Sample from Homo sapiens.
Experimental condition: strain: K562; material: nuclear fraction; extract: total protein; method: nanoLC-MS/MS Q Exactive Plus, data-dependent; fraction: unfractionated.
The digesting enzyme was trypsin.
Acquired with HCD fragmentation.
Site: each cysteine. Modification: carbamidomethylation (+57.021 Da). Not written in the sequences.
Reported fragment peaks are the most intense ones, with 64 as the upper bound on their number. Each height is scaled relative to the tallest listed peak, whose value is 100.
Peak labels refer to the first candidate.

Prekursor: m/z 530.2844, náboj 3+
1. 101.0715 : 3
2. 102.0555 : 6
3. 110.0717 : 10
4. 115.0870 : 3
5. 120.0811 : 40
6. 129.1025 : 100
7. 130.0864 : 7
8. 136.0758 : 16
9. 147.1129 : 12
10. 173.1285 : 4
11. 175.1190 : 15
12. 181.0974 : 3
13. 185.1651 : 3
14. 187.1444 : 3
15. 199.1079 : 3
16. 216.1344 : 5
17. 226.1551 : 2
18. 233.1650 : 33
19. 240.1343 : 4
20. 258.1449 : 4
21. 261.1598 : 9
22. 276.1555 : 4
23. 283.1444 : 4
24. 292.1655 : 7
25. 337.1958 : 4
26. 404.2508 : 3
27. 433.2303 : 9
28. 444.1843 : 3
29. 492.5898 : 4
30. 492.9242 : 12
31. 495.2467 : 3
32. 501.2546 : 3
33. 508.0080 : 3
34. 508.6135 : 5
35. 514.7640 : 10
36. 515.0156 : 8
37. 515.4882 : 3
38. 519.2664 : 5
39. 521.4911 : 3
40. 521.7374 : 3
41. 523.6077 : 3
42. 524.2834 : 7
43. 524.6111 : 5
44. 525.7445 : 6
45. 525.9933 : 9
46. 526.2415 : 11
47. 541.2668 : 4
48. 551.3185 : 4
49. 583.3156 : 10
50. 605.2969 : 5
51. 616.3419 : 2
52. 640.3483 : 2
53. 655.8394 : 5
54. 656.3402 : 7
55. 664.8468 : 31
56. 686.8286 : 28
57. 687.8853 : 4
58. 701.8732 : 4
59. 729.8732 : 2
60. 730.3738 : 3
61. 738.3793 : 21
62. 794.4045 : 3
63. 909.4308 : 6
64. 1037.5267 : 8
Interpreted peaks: 147.1129 [y1 +K], 276.1555 [y2 +E], 404.2508 [y3 +K], 551.3185 [y4 +F], 794.4045 [y6 +NE], 909.4308 [y7 +D], 1037.5267 [y8 +K], 519.2664 [y8^2+], 583.3156 [y9^2+ +K], 664.8468 [y10^2+ +Y], 738.3793 [y11^2+ +F], 492.5898 [y11^3+], 261.1598 [b2 +LF], 129.1025 [y1-H2O], 130.0864 [y1-NH3], 258.1449 [y2-H2O], 655.8394 [y10-H2O^2+], 729.8732 [y11-NH3^2+], 233.1650 [a2], 524.2834 [parent-H2O^3+], 524.6111 [parent-NH3^3+], 292.1655 [int YK], 102.0555 [imm. E], 120.0811 [imm. F], 136.0758 [imm. Y], 656.3402 [y10-H2O^2+ isotope], 730.3738 [y11-NH3^2+ isotope]
Sequence: LFYKKDNEFKEK (confidence 99%)
Modified residues: none; Molecular formula: C75H113N17O21; Theoretical neutral mass: 1587.8297 Da; Error: +1.1 ppm; Cleavages seen: 10 of 11; Neutral mass: 1587.831 Da; Order not fixed by the main ion series: N7-E8